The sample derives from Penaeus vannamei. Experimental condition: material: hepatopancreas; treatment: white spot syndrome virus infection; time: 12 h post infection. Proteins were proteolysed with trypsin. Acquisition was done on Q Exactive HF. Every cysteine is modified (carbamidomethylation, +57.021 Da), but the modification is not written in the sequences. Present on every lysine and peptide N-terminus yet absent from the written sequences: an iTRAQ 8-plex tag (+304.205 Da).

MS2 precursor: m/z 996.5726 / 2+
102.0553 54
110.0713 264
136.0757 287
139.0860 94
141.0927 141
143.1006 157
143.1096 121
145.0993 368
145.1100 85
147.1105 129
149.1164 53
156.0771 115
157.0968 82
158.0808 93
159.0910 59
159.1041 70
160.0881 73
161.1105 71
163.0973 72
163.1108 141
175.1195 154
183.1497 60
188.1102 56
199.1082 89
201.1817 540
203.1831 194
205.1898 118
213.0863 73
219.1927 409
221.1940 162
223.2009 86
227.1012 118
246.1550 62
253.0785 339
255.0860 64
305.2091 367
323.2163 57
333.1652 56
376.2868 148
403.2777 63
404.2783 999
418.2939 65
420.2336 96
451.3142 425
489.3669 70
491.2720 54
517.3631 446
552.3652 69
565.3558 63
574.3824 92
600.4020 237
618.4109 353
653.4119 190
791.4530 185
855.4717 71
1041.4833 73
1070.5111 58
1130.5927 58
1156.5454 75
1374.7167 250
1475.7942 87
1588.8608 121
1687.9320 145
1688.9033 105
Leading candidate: VLTPFFQSDTTK
Estimated confidence: almost certain
Modified residues: only the fixed ones
Bond coverage: 8 of 11
Observed mass: 1991.131 Da
Order taken from the database: P4-F5, F6-Q7, S8-D9
Peak identities: 305.2091 -> tag ion, 376.2868 -> a(1), 404.2783 -> b(1), 451.3142 -> y(1), 489.3669 -> a(2), 517.3631 -> b(2), 552.3652 -> y(2), 600.4020 -> b(3)-H2O, 618.4109 -> b(3), 653.4119 -> y(3), 855.4717 -> y(5), 1130.5927 -> y(7), 1374.7167 -> y(9), 1588.8608 -> y(11)